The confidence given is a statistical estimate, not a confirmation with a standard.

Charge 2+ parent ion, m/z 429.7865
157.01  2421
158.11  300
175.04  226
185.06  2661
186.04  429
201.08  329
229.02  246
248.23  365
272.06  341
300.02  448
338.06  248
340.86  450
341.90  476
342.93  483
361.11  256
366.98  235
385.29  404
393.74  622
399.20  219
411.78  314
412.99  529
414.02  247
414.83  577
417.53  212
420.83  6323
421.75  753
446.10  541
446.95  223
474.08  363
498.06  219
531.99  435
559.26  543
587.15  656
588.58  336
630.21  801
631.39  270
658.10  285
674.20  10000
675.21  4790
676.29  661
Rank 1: AISILLTK
Probability correct: 0.95
Modified residues: none
Intensity explained: 67%
Residues whose order the peaks leave open: A1-I2, T7-K8
Annotation: 248.23 y2, 361.11 y3, 674.20 y6, 185.06 b2, 272.06 b3, 157.01 a2, 420.83 p-H2O++, 675.21 y6 isotope

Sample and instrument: Proteolysis was carried out with trypsin. Fragmentation | CID. Low-resolution MS/MS; allow 0.5 m/z on fragment masses.